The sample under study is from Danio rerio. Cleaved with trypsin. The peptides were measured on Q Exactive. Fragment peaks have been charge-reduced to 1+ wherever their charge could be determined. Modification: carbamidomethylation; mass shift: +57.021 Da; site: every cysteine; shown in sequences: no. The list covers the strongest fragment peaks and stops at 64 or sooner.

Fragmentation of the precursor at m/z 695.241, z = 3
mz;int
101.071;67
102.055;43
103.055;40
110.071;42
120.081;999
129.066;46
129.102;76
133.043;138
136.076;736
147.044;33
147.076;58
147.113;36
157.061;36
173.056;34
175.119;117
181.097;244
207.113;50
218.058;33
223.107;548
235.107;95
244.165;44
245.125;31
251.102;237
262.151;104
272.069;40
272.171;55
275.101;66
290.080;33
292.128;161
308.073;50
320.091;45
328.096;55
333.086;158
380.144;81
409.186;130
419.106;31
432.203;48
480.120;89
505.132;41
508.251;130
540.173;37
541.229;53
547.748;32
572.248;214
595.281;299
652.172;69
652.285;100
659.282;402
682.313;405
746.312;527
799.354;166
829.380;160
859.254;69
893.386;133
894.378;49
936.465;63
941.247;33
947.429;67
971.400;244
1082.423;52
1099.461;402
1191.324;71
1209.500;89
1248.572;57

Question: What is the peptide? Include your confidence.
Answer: SYECM[+15.9949]GDCGDFSSYM[+15.9949]SR (0.99)

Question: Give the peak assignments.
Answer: 102.06 = imm E | 120.08 = imm F | 133.04 = imm C(cam) | 136.08 = imm Y | 173.06 = int(GD) | 175.12 = y1 | 207.11 = int(FS-CO) | 218.06 = int(CG) | 223.11 = a2 | 235.11 = int(FS) | 245.13 = y2-NH3 | 251.10 = b2 | 262.15 = y2 | 272.07 = int(EC-H2O) | 290.08 = int(EC) | 308.07 = int(CM[+15.9949]) | 320.09 = int(M[+15.9949]GD) | 333.09 = int(GDC) | 380.14 = b3 | 409.19 = y3 | 480.12 = int(CM[+15.9949]GD) | 508.25 = y4-CH4SO | 540.17 = b4 | 572.25 = y4 | 595.28 = y5-CH4SO | 659.28 = y5 | 682.31 = y6-CH4SO | 746.31 = y6 | 829.38 = y7-CH4SO | 859.25 = b7 | 893.39 = y7 | 1191.32 = b10

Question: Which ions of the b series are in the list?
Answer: b2, b3, b4, b7 and b10.

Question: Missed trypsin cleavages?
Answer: Zero missed sites.

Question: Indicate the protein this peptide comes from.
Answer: Crystallin, gamma M2d16 isoform X1 (crygm2d16, A0AB32TY76), residues 26 to 42 (shared; other genes: 7).

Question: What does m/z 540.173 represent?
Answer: Assignment for m/z 540.173: b4, i.e. the first 4 residues (SYEC), charge 1+.